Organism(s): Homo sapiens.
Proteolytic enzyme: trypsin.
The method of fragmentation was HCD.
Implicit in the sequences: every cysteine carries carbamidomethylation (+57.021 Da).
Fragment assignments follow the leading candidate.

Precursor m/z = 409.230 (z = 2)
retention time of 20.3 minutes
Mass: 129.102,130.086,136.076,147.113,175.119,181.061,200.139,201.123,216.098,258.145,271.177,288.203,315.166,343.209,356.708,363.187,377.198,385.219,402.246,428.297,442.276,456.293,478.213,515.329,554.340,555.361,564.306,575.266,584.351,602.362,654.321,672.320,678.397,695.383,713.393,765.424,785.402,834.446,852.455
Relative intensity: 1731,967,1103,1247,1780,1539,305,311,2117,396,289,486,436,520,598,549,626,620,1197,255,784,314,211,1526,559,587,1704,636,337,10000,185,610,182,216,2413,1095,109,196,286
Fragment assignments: 602.362 (y5+); 713.393 (y6-NH3+); 216.098 (b2+); 175.119 (y1+); 515.329 (y4+); 402.246 (y3+); 385.219 (y3-NH3+); 356.708 (y6-H2O++); 288.203 (y2+); 315.166 (int. SLN); 584.351 (y5-H2O+); 201.123 (int. SL); 271.177 (y2-NH3+)
Sequence: SQSLNIR (99%)
Theoretical neutral mass: 816.4454 Da
Share of listed intensity explained: 57%
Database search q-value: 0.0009
Observed mass: 816.445 Da